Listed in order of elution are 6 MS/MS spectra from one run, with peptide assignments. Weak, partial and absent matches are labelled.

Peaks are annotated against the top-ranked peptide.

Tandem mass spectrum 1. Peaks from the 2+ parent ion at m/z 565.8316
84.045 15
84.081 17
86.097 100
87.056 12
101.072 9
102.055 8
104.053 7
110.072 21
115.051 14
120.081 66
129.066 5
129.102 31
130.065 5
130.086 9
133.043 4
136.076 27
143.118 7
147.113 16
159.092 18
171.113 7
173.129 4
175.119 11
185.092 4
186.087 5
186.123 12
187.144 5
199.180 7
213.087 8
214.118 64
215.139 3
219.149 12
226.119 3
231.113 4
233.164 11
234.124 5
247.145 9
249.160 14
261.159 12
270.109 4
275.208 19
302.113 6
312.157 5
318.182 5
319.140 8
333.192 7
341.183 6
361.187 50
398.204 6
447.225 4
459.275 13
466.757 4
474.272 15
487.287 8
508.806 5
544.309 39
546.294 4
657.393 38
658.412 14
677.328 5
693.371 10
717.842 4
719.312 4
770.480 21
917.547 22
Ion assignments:
Imm-K-NH3	84.081
Imm-L/I	86.097
a1	87.056
b1	115.051
Imm-F	120.081
y1-H2O	129.102
y1-NH3	130.086
int. IG-CO	143.118
y1	147.113
int. IG	171.113
int. PD-CO	185.092
a2	186.123
int. PD	213.087
b2	214.118
int. VF-CO	219.149
int. FI-CO	233.164
int. VF	247.145
int. FI	261.159
int. GPD	270.109
y2	275.208
a3	333.192
int. PDK	341.183
b3	361.187
int. GPDK	398.204
y8++	459.275
b4	474.272
y4	487.287
y9++	508.806
y5	544.309
y6	657.393
y7	770.480
y8	917.547
Putative peptide: (carb)-AVFIIGPDKK (prob. 90%)
Error: -0.8 ppm | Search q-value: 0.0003 | Stretches of unproven order: P7-D8

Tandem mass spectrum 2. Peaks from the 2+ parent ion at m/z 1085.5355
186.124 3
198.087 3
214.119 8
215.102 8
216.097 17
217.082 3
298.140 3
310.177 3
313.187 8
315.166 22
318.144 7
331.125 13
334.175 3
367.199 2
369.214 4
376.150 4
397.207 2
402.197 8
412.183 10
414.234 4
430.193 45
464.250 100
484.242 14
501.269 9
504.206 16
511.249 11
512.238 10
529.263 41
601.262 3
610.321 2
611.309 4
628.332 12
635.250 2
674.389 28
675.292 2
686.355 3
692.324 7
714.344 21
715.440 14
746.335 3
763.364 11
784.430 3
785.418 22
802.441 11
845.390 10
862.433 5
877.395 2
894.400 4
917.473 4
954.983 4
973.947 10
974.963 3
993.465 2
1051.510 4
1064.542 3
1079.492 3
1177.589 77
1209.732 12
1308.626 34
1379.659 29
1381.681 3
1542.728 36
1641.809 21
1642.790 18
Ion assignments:
int. NV-CO	186.124
int. TN-H2O	198.087
int. NV	214.119
b2	215.102
int. TN	216.097
int. DT	217.082
b3-H2O	298.140
y2	310.177
int. NVV	313.187
int. TNV	315.166
int. PGY	318.144
int. DTN	331.125
int. VYA	334.175
y3	367.199
int. PYD	376.150
a4	402.197
b4-H2O	412.183
int. TNVV	414.234
b4	430.193
y4	464.250
a5	501.269
int. PYDQ	504.206
b5-H2O	511.249
b5-NH3	512.238
b5	529.263
int. PYDQP	601.262
b6-H2O	610.321
b6-NH3	611.309
b6	628.332
y6	674.389
int. PYDQPI	714.344
y13-NH3++	763.364
y7-NH3	785.418
y7	802.441
b8	862.433
y8	917.473
b9	993.465
y10	1177.589
y11	1308.626
y12	1379.659
y13	1542.728
y14	1641.809
Putative peptide: VDTNVVYAMPYDQPIPGYK (prob. 99%)
Error: +5.2 ppm | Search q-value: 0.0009 | Stretches of unproven order: V1-D2, T3-N4, P10-Y11, P14-I15, Y18-K19

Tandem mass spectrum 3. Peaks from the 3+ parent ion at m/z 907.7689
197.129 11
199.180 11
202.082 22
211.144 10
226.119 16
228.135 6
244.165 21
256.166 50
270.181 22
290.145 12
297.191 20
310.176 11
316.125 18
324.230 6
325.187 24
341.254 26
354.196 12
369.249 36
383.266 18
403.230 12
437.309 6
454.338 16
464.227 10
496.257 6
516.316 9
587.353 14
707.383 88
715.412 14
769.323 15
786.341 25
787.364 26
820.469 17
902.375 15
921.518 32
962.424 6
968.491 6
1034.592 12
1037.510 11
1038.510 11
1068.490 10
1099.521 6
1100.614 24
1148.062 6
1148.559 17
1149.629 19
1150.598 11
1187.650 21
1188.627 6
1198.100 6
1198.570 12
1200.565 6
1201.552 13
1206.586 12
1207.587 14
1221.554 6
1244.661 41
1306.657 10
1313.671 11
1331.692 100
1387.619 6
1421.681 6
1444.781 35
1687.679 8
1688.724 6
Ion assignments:
y2	244.165
y6++	354.196
int. PQTH	464.227
y6	707.383
b7-NH3	769.323
b7	786.341
y7	820.469
y8	921.518
y16++	968.491
y9	1034.592
y18-H2O++	1038.510
y10	1149.629
b14	1687.679
Putative peptide: C(pyrocam)IKENSAPWETSWDLTLPQTHPK (prob. 35%)

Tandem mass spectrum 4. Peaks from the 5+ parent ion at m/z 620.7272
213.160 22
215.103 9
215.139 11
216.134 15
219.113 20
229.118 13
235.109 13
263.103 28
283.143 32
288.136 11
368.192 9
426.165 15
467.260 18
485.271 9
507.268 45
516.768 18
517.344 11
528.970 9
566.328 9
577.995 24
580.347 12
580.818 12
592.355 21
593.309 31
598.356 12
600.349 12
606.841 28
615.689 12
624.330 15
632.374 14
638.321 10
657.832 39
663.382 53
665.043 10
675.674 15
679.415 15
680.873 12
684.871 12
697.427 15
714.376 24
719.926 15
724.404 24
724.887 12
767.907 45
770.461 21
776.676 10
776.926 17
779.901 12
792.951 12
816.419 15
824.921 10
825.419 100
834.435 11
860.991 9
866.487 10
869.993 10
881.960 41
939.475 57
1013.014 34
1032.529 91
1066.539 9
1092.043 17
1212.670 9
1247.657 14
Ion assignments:
b2	213.160
int. TL	215.139
int. SK	216.134
int. FA	219.113
int. DI	229.118
int. FD-CO	235.109
int. FD	263.103
y9++	516.768
y4	517.344
b7-H2O	580.347
y10++	580.818
b7	598.356
y11++	624.330
y5	632.374
y18+++	675.674
b8-H2O	679.415
y12++	680.873
b8	697.427
y14++	767.907
y7-H2O	816.419
y15++	825.419
y7	834.435
y16++	881.960
y17++	939.475
y18++	1013.014
y9	1032.529
y20++	1092.043
y11	1247.657
Putative peptide: VLSAGLGVFASAFDIDSSLSKPTSDDTLKR selected as M+2 (prob. 95%)
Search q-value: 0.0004 | Stretches of unproven order: V1-L2, S3-G7, F9-A10, S11-A12, P22-T23, S24-D25, T27-R30

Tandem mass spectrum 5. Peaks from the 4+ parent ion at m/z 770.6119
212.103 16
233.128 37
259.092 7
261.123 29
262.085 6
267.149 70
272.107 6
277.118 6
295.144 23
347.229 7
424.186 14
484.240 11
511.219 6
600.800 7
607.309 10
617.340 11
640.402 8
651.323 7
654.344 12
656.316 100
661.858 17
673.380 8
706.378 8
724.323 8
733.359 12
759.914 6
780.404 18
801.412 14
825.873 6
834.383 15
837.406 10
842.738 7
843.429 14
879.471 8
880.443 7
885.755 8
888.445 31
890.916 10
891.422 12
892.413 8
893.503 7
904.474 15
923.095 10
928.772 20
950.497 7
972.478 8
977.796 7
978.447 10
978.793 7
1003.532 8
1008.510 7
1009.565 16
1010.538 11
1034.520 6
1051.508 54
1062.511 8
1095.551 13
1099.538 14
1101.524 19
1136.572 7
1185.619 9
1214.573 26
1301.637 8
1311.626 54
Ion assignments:
a2	267.149
b2	295.144
y3	347.229
b3	424.186
y10++	600.800
y5	607.309
y11++	651.323
y6	706.378
y19+++	733.359
y22+++	842.738
y7	843.429
y23+++	885.755
y24+++	928.772
y8	972.478
y25+++	977.796
y19++	1099.538
y9	1101.524
y11	1301.637
Putative peptide: FFEEVNDPAKNDELETVEEHVMESLK selected as M+1 (prob. 80%) / FFEEVN(deam)DPAKNDELETVEEHVMESLK (prob. 10%)

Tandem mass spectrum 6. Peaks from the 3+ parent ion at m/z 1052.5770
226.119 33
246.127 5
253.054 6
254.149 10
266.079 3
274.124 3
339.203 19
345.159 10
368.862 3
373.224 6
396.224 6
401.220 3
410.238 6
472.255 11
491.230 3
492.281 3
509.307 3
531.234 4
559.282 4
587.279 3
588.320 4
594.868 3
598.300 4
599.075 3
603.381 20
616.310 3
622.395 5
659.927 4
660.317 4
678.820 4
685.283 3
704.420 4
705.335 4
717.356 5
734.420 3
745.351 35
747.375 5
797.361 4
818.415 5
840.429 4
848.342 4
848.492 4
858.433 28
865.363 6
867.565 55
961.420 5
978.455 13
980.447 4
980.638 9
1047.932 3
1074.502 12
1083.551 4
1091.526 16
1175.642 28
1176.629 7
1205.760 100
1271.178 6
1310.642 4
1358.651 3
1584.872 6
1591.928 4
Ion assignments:
int. PQ	226.119
a2	246.127
int. PVG	254.149
b2	274.124
int. IPQ	339.203
b3	345.159
int. IPAN	396.224
int. PVGF	401.220
int. QIPA	410.238
int. PVGFA	472.255
int. PANIL	509.307
b4	531.234
int. PVGFAS	559.282
y11-NH3++	594.868
y11++	603.381
int. PANILL	622.395
y12++	659.927
b6-NH3	685.283
b7-NH3	848.342
b7	865.363
y8	867.565
b8-NH3	961.420
b8	978.455
y9	980.638
b9-NH3	1074.502
b9	1091.526
y11	1205.760
y15	1591.928
Putative peptide: C(cam)IAWNGYIIPVGFASGEIPQIPANILLVK selected as M+2 (prob. 90%)
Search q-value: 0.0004 | Stretches of unproven order: C1-I2, N5-Y7, P10-A14, S15-E17, P19-Q20, P22-K29

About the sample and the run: Sample source (organism): Nematostella vectensis. Proteolysis was carried out with trypsin. Instrument: Q Exactive (fragmentation by HCD).